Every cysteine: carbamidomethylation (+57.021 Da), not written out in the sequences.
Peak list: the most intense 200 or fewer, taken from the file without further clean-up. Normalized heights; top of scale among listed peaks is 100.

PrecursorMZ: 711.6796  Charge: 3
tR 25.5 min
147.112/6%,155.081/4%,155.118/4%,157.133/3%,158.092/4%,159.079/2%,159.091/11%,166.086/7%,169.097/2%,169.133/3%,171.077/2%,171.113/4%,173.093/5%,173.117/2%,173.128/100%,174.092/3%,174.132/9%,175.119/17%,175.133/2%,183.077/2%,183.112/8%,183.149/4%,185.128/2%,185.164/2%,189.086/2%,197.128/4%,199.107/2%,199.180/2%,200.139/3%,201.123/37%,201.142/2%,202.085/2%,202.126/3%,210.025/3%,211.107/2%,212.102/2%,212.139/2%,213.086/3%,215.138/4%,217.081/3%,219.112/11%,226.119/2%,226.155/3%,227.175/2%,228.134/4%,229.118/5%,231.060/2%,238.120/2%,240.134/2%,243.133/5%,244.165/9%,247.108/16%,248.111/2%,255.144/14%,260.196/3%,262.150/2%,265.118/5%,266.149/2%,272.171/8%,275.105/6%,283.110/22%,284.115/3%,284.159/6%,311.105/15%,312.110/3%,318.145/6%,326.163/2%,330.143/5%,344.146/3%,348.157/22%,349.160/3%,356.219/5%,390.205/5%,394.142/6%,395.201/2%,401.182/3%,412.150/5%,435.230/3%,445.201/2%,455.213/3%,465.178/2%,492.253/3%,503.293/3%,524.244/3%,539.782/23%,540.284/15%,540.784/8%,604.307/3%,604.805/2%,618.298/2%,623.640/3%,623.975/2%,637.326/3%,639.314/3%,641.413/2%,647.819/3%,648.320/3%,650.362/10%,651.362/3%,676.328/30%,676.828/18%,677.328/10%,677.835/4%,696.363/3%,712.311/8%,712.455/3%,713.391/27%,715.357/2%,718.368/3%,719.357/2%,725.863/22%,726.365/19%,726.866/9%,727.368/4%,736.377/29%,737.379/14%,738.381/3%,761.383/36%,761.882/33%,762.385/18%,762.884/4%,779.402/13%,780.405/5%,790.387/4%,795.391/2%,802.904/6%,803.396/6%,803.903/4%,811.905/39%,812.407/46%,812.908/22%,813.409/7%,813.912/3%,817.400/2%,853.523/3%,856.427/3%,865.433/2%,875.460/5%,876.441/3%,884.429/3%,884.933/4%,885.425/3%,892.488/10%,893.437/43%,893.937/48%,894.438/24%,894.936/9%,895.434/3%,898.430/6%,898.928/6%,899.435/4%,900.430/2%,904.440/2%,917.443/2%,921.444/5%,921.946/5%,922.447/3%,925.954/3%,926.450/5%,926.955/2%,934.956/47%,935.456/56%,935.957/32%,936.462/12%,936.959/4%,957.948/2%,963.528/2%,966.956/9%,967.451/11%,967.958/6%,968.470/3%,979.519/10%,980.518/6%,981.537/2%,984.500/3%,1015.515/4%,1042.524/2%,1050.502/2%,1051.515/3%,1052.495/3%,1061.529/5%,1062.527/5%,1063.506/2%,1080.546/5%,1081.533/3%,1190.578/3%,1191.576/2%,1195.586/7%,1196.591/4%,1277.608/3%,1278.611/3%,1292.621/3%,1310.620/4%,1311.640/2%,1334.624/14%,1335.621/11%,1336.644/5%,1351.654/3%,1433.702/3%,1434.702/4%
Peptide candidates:
  TVM(ox)YTAVGSEWRPFGYPR (confidence 99%)
Theoretical neutral mass: 2132.0149 Da; Intensity explained: 73%; Bond coverage: 14 of 17; Organism: Homo sapiens; Order not shown by the fragments: T1-V2, W11-R12, P13-F14
Ions assigned:
155.081,int. TA-18
158.092,y1-17
159.091,imm. W
171.113,int. AV
173.093,int. TA
173.128,a2
174.132,a2 isotope
175.119,y1
175.133,a2 2nd isotope
183.112,b2-18
189.086,int. SE-28
201.123,b2
202.126,b2 isotope
217.081,int. SE
228.134,int. AVG
238.120,y4-17(2+)
247.108,int. YT-18
248.111,int. YT-18 isotope
255.144,y2-17
265.118,int. YT
272.171,y2
283.110,int. M(ox)Y-28
284.115,int. M(ox)Y-28 isotope
284.159,b3-64
311.105,int. M(ox)Y
312.110,int. M(ox)Y isotope
318.145,int. GYP
348.157,b3
349.160,b3 isotope
394.142,int. M(ox)YT-18
412.150,int. M(ox)YT
435.230,y3
492.253,y4
539.782,y8(2+)
540.284,y8(2+) isotope
540.784,y8(2+) 2nd isotope
604.307,y9(2+)
604.805,y9(2+) isotope
647.819,y10(2+)
648.320,y10(2+) isotope
676.328,y11(2+)
676.828,y11(2+) isotope
677.328,y11(2+) 2nd isotope
677.835,y11(2+) 3rd isotope
719.357,y6-17
725.863,y12(2+)
726.365,y12(2+) isotope
726.866,y12(2+) 2nd isotope
727.368,y12(2+) 3rd isotope
736.377,y6
737.379,y6 isotope
738.381,y6 2nd isotope
761.383,y13(2+)
761.882,y13(2+) isotope
762.385,y13(2+) 2nd isotope
762.884,y13(2+) 3rd isotope
802.904,y14-18(2+)
803.396,y14-17(2+)
803.903,y14-17(2+) isotope
811.905,y14(2+)
812.407,y14(2+) isotope
812.908,y14(2+) 2nd isotope
813.409,y14(2+) 3rd isotope
884.429,y15-18(2+)
884.933,y15-18(2+) isotope
893.437,y15(2+)
893.937,y15(2+) isotope
894.438,y15(2+) 2nd isotope
894.936,y15(2+) 3rd isotope
934.956,y16-64(2+)
935.456,y16-64(2+) isotope
935.957,y16-64(2+) 2nd isotope
936.462,y16-64(2+) 3rd isotope
957.948,y16-18(2+)
966.956,y16(2+)
967.451,y16(2+) isotope
967.958,y16(2+) 2nd isotope
1061.529,y8-17
1062.527,y8-17 isotope
1190.578,y9-17
1191.576,y9-17 isotope
1277.608,y10-17
1278.611,y10-17 isotope
1334.624,y11-17
1335.621,y11-17 isotope
1351.654,y11
1433.702,y12-17
1434.702,y12-17 isotope

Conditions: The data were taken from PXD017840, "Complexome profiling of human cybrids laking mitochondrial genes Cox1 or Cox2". The sample originates from Homo sapiens. The digest was prepared with trypsin. Spectra were recorded on Q Exactive using HCD fragmentation.